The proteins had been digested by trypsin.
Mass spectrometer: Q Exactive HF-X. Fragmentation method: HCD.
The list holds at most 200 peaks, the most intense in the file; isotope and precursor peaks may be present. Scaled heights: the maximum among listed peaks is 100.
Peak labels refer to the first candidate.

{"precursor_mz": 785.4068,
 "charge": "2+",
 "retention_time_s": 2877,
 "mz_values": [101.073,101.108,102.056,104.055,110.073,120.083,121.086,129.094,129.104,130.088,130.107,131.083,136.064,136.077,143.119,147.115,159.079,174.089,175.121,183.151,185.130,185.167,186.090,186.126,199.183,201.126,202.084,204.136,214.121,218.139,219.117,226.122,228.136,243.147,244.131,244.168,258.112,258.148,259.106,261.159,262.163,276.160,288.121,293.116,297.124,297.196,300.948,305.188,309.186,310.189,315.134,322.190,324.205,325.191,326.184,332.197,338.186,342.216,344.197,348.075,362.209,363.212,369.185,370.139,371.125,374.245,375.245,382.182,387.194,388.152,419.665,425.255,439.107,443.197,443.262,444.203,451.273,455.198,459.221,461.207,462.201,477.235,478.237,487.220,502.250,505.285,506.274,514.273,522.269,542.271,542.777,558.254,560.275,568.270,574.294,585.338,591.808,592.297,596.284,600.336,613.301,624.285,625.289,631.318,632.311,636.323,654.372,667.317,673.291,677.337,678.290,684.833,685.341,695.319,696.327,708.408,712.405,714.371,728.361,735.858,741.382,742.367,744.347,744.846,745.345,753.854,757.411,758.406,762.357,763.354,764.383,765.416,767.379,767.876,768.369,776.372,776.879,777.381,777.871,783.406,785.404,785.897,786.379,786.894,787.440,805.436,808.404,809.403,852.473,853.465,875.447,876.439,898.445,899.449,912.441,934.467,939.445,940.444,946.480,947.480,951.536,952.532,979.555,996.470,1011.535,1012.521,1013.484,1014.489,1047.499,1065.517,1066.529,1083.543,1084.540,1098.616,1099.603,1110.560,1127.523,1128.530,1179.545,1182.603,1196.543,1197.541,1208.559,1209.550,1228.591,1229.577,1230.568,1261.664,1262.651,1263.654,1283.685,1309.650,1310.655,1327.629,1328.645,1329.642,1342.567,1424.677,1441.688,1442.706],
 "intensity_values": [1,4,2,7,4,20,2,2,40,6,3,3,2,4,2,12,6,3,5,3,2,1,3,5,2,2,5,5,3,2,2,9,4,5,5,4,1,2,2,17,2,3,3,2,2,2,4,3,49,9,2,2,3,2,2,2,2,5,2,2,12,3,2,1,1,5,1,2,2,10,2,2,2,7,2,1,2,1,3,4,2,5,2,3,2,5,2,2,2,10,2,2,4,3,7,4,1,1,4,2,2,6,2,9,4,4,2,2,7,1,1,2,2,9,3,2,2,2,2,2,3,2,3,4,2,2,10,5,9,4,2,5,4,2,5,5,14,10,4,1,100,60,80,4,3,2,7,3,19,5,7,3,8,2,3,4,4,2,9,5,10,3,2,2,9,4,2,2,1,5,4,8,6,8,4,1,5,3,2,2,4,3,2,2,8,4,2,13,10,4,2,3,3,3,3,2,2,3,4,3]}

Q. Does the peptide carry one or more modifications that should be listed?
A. No, none to report.

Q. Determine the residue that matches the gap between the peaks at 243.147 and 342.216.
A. The gap comes to 99.069. The residue that fits is valine (V), residue mass 99.068.

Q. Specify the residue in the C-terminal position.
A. Lysine (K).

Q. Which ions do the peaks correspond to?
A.
147.115: y1 +K
261.159: y2 +N
374.245: y3 +L
505.285: y4 +M
636.323: y5 +M
912.441: y7 +FE
1013.484: y8 +T
1127.523: y9 +N
1228.591: y10 +T
1327.629: y11 +V
1441.688: y12 +N
243.147: b2 +KN
342.216: b3 +V
443.262: b4 +T
805.436: b7 +NTF
934.467: b8 +E
1065.517: b9 +M
1196.543: b10 +M
1309.650: b11 +L
129.104: y1-H2O
130.088: y1-NH3
244.131: y2-NH3
996.470: y8-NH3
1424.677: y12-NH3
226.122: b2-NH3
324.205: b3-H2O
325.191: b3-NH3
425.255: b4-H2O
459.221: b8-NH3^2+
1047.499: b9-H2O
1179.545: b10-NH3
101.108: a1
776.372: p-H2O^2+
776.879: p-NH3^2+
785.404: p^2+
102.056: E immonium
104.055: M immonium
120.083: F immonium
121.086: F immonium isotope
130.107: y1-H2O isotope
262.163: y2 isotope
375.245: y3 isotope
777.381: p-NH3^2+ isotope
1014.489: y8 isotope
1066.529: b9 isotope
1128.530: y9 isotope
1197.541: b10 isotope
1310.655: b11 isotope

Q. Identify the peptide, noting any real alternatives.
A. KNVTNTFEMMLNK
Confidence: 99%

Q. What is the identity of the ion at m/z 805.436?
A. Peak m/z 805.436 -> b7: the first 7 residues (KNVTNTF), charge 1+.

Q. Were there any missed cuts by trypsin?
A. Yes; the enzyme missed 1, after K1.